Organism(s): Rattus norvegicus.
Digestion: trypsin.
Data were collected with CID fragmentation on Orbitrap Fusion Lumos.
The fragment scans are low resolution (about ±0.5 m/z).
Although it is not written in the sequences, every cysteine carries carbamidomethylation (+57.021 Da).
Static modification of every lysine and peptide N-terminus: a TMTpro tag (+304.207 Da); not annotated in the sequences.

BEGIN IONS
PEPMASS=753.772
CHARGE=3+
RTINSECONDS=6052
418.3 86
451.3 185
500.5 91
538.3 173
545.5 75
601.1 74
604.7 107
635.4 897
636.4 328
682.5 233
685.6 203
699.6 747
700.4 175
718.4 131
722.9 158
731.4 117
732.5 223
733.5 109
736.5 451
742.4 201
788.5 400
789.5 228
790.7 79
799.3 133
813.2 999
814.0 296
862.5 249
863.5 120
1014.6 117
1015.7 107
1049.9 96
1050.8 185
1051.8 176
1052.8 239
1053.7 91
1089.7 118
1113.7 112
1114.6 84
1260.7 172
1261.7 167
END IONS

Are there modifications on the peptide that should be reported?
No modifications to list.

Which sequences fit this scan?
AGLLEPEVFHLNPSK, 99%

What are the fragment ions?
- y1, 451.3
- y6++, 500.5
- y2, 538.3
- y3, 635.4
- y3 isotope, 636.4
- b10++, 699.6
- y4-H2O, 731.4
- y10++, 736.5
- b5, 788.5
- b5 isotope, 789.5
- b12++, 813.2
- y5, 862.5
- y5 isotope, 863.5
- b7, 1014.6
- b8, 1113.7
- b8 isotope, 1114.6
- b9, 1260.7
- b9 isotope, 1261.7

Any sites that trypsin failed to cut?
None present.

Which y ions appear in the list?
y1, y2, y3, y5, y6 and y10.

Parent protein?
Carnitine O-palmitoyltransferase 2, mitochondrial (Cpt2, P18886), residues 168 to 182.